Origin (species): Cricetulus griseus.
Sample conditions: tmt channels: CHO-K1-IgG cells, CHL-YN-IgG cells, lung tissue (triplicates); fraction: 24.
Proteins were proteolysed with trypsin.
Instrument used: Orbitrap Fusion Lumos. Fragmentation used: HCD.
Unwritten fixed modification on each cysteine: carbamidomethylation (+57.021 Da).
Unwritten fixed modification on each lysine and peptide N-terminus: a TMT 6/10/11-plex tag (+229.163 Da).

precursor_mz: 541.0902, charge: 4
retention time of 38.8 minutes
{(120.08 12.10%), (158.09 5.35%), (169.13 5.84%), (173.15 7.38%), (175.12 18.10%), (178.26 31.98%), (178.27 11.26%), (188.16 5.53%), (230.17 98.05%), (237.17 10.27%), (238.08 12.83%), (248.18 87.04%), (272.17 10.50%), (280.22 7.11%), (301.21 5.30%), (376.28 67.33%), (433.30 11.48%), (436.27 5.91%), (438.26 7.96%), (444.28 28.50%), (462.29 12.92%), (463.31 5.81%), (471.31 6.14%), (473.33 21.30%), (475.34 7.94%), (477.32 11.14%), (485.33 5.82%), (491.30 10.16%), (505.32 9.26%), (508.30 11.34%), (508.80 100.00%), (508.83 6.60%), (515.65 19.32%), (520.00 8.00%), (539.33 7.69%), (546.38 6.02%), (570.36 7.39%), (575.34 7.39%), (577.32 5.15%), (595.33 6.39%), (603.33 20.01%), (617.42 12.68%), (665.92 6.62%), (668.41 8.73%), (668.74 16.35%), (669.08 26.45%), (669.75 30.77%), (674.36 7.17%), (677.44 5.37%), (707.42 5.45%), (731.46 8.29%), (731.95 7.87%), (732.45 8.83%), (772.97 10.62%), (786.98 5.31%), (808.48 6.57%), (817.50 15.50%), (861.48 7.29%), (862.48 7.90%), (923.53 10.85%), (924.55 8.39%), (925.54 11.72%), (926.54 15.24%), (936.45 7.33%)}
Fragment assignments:
376.28,y1+ +K
475.34,y2+ +V
546.38,y3+ +A
617.42,y4+ +A
732.45,y5+ +D
665.92,b6++
444.28,b6+++
772.97,b8++ +VD
515.65,b8+++
808.48,b9++ +A
539.33,b9+++
230.17,tag ion
First choice: KAAKEDVDAAVK
Confidence: secure, 99%
PTMs: only the fixed ones; Formula: C85[13C]16H173N19[15N]4O27; Mass error: +1.3 ppm; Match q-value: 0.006; Stretches of unproven order: K1-D6